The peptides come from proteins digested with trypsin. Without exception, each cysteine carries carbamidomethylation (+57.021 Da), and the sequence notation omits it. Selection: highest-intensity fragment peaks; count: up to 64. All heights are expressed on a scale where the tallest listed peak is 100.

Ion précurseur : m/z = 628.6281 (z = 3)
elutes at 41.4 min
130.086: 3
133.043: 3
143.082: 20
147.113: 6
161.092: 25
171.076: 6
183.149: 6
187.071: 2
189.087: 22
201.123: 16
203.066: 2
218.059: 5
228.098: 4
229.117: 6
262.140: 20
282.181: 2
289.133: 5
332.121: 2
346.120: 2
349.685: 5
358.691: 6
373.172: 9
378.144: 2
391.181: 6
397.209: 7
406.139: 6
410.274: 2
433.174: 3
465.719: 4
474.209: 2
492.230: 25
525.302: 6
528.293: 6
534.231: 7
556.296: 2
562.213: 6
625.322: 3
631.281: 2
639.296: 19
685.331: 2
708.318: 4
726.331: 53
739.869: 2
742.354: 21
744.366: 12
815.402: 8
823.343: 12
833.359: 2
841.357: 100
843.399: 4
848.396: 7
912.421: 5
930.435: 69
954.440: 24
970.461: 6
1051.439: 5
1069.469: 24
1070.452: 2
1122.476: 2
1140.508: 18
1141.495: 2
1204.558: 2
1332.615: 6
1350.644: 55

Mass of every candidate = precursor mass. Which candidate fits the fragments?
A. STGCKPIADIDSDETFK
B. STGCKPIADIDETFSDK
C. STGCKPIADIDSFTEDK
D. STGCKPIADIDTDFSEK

C fits best. Matched ions (b and y): 18 for A, 18 for B, 21 for C and 17 for D.

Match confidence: firm, 99%
Fragment annotation:
y1: 147.113
y2: 262.140
y3: 391.181
y4: 492.230
y5: 639.296
y6: 726.331
y7: 841.357
y8: 954.440
y9: 1069.469
y10: 1140.508
y12: 1350.644
y13++: 739.869
y15++: 848.396
b2: 189.087
b4: 406.139
b5: 534.231
b6: 631.281
b7: 744.366
b8: 815.402
b9: 930.435
b9++: 465.719
y1-NH3: 130.086
y3-H2O: 373.172
y6-H2O: 708.318
y7-H2O: 823.343
y12-H2O: 1332.615
b2-H2O: 171.076
b3-H2O: 228.098
b9-H2O: 912.421
a2: 161.092
a4: 378.144
int AD: 187.071
int DI-CO: 201.123
int DS: 203.066
int GC: 218.059
int DI: 229.117
int PIA: 282.181
int CK: 289.133
int PIAD: 397.209
int KPIA: 410.274
int PIADID: 625.322
immonium C(cam): 133.043